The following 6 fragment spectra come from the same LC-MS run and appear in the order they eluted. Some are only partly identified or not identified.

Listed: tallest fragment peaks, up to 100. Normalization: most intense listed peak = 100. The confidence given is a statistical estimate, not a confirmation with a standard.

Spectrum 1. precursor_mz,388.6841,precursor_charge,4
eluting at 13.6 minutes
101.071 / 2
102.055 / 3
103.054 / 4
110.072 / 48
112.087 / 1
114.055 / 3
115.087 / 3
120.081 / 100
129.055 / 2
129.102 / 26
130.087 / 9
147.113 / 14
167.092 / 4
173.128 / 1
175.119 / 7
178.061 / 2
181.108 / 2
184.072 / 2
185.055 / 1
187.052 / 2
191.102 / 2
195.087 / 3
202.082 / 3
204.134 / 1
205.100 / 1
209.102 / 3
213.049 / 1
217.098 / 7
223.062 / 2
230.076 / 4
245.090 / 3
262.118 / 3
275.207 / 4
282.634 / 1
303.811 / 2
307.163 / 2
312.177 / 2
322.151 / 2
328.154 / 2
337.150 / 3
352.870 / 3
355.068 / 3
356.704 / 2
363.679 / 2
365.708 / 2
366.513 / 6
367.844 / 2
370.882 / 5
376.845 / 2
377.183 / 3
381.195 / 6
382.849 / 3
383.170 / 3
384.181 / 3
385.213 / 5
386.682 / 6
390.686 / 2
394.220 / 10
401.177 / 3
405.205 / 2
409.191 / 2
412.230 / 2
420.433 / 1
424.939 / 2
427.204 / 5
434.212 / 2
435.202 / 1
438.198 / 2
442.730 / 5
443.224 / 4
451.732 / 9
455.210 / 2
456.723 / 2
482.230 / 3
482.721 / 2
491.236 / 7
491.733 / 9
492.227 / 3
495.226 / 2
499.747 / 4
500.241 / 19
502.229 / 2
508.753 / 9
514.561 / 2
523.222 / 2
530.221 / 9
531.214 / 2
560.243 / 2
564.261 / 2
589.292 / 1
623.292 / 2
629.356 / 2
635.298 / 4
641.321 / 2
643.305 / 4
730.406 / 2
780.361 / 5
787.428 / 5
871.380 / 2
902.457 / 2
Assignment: ERDELHHAHS[+27.9949]HR
Probability correct: 90%
Interpreted peaks: 102.055 a(1), 110.072 imm. H, 112.087 imm. R-NH3, 175.119 y(1), 205.100 y(3)-H2O(2+), 282.634 y(4)(2+), 303.811 y(7)(3+), 312.177 y(2), 322.151 b(5)(2+), 383.170 b(3)-H2O, 384.181 precursor-H2O(4+), 386.682 y(6)(2+), 390.686 b(6)(2+), 401.177 b(3), 409.191 y(3)-H2O, 427.204 y(3), 455.210 y(7)(2+), 530.221 b(4), 564.261 y(4), 635.298 y(5), 643.305 b(5), 780.361 b(6)

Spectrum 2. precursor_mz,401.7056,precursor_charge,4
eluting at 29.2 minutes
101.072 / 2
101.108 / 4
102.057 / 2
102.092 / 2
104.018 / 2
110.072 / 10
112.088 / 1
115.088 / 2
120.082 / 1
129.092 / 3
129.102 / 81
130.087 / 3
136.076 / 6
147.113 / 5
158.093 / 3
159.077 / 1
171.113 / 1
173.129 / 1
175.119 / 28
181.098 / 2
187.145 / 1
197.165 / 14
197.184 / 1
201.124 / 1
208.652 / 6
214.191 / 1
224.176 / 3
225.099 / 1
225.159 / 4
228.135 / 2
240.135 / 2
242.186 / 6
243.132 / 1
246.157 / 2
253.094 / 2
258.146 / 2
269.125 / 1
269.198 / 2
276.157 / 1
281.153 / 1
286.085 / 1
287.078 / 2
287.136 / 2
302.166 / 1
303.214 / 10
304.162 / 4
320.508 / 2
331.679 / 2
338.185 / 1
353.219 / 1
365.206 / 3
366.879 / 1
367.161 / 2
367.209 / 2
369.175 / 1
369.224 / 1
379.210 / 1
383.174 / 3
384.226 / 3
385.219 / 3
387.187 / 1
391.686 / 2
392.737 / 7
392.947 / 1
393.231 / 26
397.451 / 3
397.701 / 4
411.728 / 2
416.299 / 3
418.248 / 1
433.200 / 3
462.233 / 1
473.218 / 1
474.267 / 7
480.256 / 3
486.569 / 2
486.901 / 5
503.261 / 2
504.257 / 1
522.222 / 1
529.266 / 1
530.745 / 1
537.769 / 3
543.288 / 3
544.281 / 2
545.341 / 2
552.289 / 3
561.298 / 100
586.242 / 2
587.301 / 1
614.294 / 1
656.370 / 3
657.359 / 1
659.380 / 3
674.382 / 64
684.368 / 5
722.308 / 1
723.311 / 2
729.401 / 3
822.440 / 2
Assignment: KQC[+71.0371]VDHYNEIKR
Probability correct: 75%
Interpreted peaks: 101.072 imm. Q, 101.108 a(1), 102.057 imm. E, 110.072 imm. H, 112.088 imm. R-NH3, 136.076 imm. Y, 158.093 y(1)-NH3, 175.119 y(1), 208.652 y(3)(2+), 240.135 b(2)-NH3, 303.214 y(2), 320.508 y(7)(3+), 383.174 b(6)-NH3(2+), 391.686 b(6)(2+), 397.451 precursor-NH3(4+), 397.701 precursor-NH3(4+) iso1, 411.728 y(6)(2+), 416.299 y(3), 473.218 b(7)(2+), 480.256 y(7)(2+), 529.266 y(8)-NH3(2+), 537.769 y(8)(2+), 545.341 y(4), 586.242 b(9)-NH3(2+), 587.301 y(9)(2+), 659.380 y(5), 822.440 y(6)

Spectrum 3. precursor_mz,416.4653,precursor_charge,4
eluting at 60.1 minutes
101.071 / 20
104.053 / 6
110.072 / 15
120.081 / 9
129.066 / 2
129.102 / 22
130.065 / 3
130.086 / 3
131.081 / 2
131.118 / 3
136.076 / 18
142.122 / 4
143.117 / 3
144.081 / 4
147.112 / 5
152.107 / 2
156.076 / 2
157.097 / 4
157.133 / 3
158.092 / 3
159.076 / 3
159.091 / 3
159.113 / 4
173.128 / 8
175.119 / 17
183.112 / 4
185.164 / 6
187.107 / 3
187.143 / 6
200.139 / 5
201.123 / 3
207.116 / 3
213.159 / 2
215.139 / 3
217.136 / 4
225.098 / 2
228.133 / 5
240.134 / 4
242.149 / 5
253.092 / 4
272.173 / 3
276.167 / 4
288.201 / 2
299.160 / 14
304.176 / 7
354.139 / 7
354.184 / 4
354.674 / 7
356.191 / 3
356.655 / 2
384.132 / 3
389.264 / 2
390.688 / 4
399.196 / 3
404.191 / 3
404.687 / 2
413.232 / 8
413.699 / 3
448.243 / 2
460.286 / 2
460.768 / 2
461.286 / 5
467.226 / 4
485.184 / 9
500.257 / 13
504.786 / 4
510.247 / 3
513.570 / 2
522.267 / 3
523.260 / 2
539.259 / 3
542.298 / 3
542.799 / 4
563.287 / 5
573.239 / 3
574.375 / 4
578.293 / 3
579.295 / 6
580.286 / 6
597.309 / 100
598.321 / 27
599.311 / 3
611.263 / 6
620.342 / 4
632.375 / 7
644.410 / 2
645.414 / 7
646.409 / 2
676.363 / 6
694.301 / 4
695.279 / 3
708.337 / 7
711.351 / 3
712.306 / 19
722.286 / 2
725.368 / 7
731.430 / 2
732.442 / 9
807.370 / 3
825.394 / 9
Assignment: LTN[+0.9840]HMINLQPSHTR
Probability correct: 85%
Alternative assignments: LTNHMIN[+0.9840]LQPSHTR (10%)
These differ only in where the modification sits.
Interpreted peaks (best match): 101.071 imm. Q, 104.053 imm. M, 110.072 imm. H, 158.092 y(1)-NH3, 175.119 y(1), 187.143 a(2), 200.139 internal IN-CO, 207.116 y(3)(2+), 215.139 b(2), 225.098 internal SH, 228.133 internal IN, 242.149 internal LQ, 253.092 internal N[+0.9840]H, 276.167 y(2), 299.160 y(5)(2+), 354.139 internal TN[+0.9840]H, 354.184 y(6)-H2O(2+), 354.674 y(6)-NH3(2+), 356.191 internal NLQ, 384.132 internal N[+0.9840]HM, 404.191 b(7)-H2O(2+), 404.687 b(7)-NH3(2+), 413.232 y(3), 467.226 b(4), 485.184 internal TN[+0.9840]HM, 500.257 y(4), 579.295 y(5)-H2O, 580.286 y(5)-NH3, 597.309 y(5), 708.337 y(6)-NH3, 711.351 b(6), 725.368 y(6), 825.394 b(7)

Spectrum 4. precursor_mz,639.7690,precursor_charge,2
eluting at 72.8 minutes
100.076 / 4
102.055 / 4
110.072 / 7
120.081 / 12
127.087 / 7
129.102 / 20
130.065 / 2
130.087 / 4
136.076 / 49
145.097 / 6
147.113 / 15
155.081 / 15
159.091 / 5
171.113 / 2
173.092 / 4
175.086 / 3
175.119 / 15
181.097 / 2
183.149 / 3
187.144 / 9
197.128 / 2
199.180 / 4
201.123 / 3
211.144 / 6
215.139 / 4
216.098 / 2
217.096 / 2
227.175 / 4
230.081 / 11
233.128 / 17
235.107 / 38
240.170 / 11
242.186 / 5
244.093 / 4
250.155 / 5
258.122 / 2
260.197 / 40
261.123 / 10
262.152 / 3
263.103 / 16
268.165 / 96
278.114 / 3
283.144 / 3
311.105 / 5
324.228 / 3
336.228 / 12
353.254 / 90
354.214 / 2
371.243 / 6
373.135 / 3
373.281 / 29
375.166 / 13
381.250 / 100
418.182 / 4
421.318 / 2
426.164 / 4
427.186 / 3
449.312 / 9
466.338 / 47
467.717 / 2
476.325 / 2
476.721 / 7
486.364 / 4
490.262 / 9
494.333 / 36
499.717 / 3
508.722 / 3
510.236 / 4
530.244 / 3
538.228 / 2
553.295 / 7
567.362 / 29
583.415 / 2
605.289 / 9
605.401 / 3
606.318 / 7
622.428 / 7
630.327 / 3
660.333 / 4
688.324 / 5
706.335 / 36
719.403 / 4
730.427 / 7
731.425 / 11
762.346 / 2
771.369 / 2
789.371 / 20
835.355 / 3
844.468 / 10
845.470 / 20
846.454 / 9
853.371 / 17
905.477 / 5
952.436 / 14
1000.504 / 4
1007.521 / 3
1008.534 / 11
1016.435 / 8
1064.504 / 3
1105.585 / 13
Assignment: DFYM[+15.9949]TDS[+27.9949]ISR
Probability correct: 65%
Alternative assignments: DFYM[+15.9949]TDSIS[+27.9949]R (5%)
These differ only in where the modification sits.
Interpreted peaks (best match): 120.081 imm. F, 136.076 imm. Y, 175.119 y(1), 235.107 a(2), 262.152 y(2), 263.103 b(2), 418.182 y(7)-H2O(2+), 426.164 b(3), 427.186 y(7)(2+), 476.721 y(8)-CH4SO(2+), 490.262 y(4), 499.717 y(8)-H2O(2+), 508.722 y(8)(2+), 605.289 y(5), 688.324 y(6)-H2O, 706.335 y(6), 789.371 y(7)-CH4SO, 835.355 y(7)-H2O, 853.371 y(7), 952.436 y(8)-CH4SO, 1016.435 y(8)

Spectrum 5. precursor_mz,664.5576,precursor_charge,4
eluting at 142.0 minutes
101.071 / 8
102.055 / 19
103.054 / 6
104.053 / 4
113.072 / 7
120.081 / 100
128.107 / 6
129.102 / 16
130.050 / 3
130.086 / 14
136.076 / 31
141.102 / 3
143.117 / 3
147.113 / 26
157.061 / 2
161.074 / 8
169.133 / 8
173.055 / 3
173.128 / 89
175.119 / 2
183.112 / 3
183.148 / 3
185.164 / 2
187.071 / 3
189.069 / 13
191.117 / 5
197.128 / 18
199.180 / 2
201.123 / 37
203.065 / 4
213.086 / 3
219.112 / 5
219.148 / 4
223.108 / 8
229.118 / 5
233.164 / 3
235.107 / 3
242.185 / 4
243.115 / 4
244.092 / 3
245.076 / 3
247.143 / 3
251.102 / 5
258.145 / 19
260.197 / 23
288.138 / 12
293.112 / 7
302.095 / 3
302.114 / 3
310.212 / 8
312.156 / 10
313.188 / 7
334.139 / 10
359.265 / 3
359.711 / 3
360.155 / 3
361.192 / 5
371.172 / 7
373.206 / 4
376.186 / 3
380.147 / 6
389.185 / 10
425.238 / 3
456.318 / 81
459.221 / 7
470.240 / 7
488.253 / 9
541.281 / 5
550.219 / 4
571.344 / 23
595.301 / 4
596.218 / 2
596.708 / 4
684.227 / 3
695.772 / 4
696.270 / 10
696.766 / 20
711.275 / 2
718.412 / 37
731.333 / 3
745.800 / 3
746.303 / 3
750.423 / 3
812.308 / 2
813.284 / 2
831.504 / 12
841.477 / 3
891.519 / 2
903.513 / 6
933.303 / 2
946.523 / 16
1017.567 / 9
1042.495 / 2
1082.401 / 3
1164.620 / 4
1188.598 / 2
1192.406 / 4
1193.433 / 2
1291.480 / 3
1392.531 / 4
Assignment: TVGMVAGDEESYEVFADLFDPVIK, carrying an aluminium ion in place of three protons (+23.958 Da) at an undetermined site
Probability correct: 90%
Interpreted peaks: 102.055 imm. E, 104.053 imm. M, 120.081 imm. F, 129.102 y(1)-H2O, 130.086 y(1)-NH3, 136.076 imm. Y, 147.113 y(1), 161.074 internal GM-CO, 169.133 internal PV-CO, 173.055 internal GD, 173.128 a(2), 183.112 b(2)-H2O, 187.071 internal AD, 189.069 internal GM, 191.117 internal FA-CO, 197.128 internal PV, 201.123 b(2), 213.086 internal DP, 219.112 internal FA, 219.148 internal VF-CO, 223.108 internal SY-CO, 229.118 internal EV, 242.185 y(2)-H2O, 244.092 internal AGD, 247.143 internal VF, 251.102 internal SY, 258.145 b(3), 260.197 y(2), 288.138 internal VGM, 293.112 internal YE, 310.212 internal PVI, 312.156 internal DPV, 334.139 internal FAD, 359.265 y(3), 359.711 y(6)(2+), 360.155 internal FDP, 361.192 a(4), 371.172 b(4)-H2O, 376.186 internal EVF, 380.147 internal ESY, 389.185 b(4), 425.238 internal DPVI, 456.318 y(4), 459.221 internal FDPV, 470.240 b(5)-H2O, 488.253 b(5), 541.281 b(6)-H2O, 571.344 y(5), 718.412 y(6), 731.333 b(8), 831.504 y(7), 946.523 y(8), 1017.567 y(9), 1082.401 b(11)-H2O, 1164.620 y(10), 1392.531 b(13)

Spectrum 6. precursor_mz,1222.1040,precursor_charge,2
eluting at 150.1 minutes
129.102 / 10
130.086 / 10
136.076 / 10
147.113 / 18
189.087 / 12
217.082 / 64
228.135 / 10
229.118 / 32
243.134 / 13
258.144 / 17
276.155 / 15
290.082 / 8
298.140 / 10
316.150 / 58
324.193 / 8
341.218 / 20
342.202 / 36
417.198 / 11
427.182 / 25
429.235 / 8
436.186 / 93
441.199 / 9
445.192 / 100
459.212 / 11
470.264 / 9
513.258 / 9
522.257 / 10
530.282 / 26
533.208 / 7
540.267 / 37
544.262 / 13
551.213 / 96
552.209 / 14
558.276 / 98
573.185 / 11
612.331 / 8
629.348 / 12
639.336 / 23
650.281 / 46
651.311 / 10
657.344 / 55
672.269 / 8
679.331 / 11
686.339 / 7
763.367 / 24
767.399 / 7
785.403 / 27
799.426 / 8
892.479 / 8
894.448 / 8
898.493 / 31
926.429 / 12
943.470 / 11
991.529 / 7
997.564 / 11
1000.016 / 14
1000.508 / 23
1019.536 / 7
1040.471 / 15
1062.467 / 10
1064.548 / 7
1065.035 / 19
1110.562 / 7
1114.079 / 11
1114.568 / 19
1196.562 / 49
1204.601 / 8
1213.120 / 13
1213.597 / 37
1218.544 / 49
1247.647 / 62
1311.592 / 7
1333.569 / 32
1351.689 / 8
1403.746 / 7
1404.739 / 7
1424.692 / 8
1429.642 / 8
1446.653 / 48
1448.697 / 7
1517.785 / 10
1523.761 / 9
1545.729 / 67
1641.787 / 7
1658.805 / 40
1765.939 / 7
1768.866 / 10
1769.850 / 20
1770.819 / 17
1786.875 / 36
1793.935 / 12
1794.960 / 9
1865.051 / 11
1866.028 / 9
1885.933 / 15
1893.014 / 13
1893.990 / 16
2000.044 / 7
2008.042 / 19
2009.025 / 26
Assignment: SEVELVQIVIDGVNYLVDC[+57.0215]EK and a sodium ion in place of a proton (+21.982 Da), position not fixed by the fragments
Probability correct: 90%
Interpreted peaks: 129.102 y(1)-H2O, 130.086 y(1)-NH3, 136.076 imm. Y, 147.113 y(1), 189.087 a(2), 217.082 b(2), 228.135 internal VQ, 229.118 internal EV, 243.134 internal EL, 258.144 y(2)-H2O, 276.155 y(2), 290.082 internal C[+57.0215]E, 298.140 b(3)-H2O, 316.150 b(3), 324.193 internal VEL-H2O, 341.218 internal LVQ, 342.202 internal VEL, 417.198 a(4), 427.182 b(4)-H2O, 436.186 y(3), 445.192 b(4), 470.264 internal ELVQ, 530.282 a(5), 533.208 y(4)-H2O, 540.267 b(5)-H2O, 551.213 y(4), 558.276 b(5), 629.348 a(6), 639.336 b(6)-H2O, 650.281 y(5), 657.344 b(6), 763.367 y(6), 767.399 b(7)-H2O, 785.403 b(7), 898.493 b(8), 926.429 y(7), 943.470 y(16)(2+), 997.564 b(9), 1000.016 y(17)(2+), 1040.471 y(8), 1196.562 y(10), 1213.597 precursor-NH3(2+), 1247.647 b(11), 1333.569 y(11), 1403.746 b(13), 1404.739 b(13) iso1, 1446.653 y(12), 1517.785 b(14), 1545.729 y(13), 1641.787 y(14)-NH3, 1658.805 y(14), 1765.939 a(16), 1768.866 y(15)-H2O, 1769.850 y(15)-NH3, 1786.875 y(15), 1793.935 b(16), 1885.933 y(16), 2008.042 b(18)

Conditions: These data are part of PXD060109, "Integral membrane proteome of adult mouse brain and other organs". Taxonomy: Mus musculus. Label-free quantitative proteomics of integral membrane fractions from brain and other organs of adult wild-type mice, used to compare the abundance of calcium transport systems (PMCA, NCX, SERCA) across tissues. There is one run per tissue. Sample conditions: genotype: wild type; material: heart; extract: integral membrane fraction (carbonate-extracted); time: adult. Protease: trypsin.